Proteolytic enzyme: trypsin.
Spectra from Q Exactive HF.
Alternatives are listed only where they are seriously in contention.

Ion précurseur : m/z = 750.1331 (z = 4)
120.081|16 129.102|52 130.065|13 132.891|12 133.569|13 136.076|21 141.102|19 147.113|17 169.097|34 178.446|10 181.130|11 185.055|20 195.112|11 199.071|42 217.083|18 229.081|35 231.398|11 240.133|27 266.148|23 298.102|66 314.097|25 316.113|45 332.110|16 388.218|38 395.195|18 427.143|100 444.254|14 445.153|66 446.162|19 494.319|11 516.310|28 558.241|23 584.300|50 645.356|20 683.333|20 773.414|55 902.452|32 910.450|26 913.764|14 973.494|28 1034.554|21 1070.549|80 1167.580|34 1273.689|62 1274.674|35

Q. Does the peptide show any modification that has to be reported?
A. Yes, namely acetylation on the N-terminus.

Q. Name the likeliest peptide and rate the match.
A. (ac)-ADSELPVRPKPEETPAAPPAEGAEKGPSK, probability 99%

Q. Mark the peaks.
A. y_1-H2O 129.102 | int(PA-CO) 141.102 | y_1 147.113 | int(PA) 169.097 | int(PP) 195.112 | int(SE-H2O) 199.071 | int(SE) 217.083 | b_2 229.081 | int(PAA) 240.133 | int(APP) 266.148 | b_3-H2O 298.102 | int(DSE-H2O) 314.097 | b_3 316.113 | int(DSE) 332.110 | y_4 388.218 | int(PPAE) 395.195 | b_4-H2O 427.143 | b_4 445.153 | y_5 516.310 | b_5 558.241 | y_12++ 584.300 | y_6 645.356 | y_8 773.414 | y_9 902.452 | b_8 910.450 | y_10 973.494 | y_11 1070.549 | y_12 1167.580

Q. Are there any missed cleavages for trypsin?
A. 1 missed, following K25.

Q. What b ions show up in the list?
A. b2, b3, b4, b5 and b8.

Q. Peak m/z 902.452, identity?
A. The peak at m/z 902.452 is y_9: the last 9 residues (EGAEKGPSK), charge 1+.